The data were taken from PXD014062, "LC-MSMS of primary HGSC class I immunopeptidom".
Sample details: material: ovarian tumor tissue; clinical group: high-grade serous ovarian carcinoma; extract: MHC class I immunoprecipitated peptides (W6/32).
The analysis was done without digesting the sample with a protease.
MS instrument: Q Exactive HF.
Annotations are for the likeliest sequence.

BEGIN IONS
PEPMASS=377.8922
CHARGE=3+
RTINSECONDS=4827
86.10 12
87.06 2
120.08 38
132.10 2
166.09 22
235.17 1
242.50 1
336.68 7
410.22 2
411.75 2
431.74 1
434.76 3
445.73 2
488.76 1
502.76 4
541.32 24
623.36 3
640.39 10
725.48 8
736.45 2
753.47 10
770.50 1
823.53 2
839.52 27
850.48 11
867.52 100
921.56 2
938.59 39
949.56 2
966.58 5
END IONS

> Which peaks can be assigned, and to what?
166.09  y1 +F
431.74  y7^2
541.32  b4
640.39  b5 +V
753.47  b6 +I
867.52  b7 +N
966.58  b8 +V
623.36  b5-17
736.45  b6-17
850.48  b7-17
949.56  b8-17
725.48  a6
839.52  a7
938.59  a8
86.10  Imm-L/I
87.06  Imm-N
120.08  Imm-F

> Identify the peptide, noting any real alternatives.
RIRDVINVF 99%